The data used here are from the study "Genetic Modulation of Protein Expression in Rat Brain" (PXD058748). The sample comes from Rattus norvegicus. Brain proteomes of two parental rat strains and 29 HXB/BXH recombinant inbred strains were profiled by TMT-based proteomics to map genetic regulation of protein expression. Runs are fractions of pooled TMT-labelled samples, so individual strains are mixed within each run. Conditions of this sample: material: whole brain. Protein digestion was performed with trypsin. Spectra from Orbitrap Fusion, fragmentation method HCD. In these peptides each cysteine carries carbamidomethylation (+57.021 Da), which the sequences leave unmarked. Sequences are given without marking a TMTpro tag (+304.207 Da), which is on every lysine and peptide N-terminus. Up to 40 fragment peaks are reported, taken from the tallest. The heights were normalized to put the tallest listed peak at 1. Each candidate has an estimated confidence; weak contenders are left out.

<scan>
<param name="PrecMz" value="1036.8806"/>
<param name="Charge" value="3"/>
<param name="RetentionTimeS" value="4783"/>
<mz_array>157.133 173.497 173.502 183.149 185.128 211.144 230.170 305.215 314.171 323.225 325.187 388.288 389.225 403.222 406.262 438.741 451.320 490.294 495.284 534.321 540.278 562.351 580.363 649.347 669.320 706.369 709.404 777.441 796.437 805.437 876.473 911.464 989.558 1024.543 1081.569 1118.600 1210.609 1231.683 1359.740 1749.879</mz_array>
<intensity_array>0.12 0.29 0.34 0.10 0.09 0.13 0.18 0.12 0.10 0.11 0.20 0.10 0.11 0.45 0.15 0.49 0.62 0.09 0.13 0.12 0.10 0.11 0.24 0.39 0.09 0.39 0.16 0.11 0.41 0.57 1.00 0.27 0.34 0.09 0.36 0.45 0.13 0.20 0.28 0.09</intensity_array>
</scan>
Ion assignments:
* 451.320 = y1
* 580.363 = y2
* 709.404 = y3
* 796.437 = y4
* 911.464 = y5
* 1024.543 = y6
* 1081.569 = y7
* 1210.609 = y8
* 1749.879 = y13
* 406.262 = b1
* 534.321 = b2
* 649.347 = b3
* 706.369 = b4
* 805.437 = b5
* 876.473 = b6
* 989.558 = b7
* 1118.600 = b8
* 1231.683 = b9
* 1359.740 = b10
* 562.351 = y2-H2O
* 777.441 = a5
* 157.133 = internal AL-CO
* 183.149 = internal PL-CO
* 185.128 = internal AL
* 211.144 = internal PL
* 314.171 = internal ALE
* 325.187 = internal PLN
* 540.278 = internal PLNSQ
* 669.320 = internal PLNSQE
* 305.215 = cleaved tag
Best hit: TQDGVALEIQPLNSQEGLDSEEK, 99%
Modifications: only the fixed ones
Chemical formula: C120[13C]14H220N30[15N]4O49
Intensity explained: 77%
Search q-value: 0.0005
Observed mass: 3107.620 Da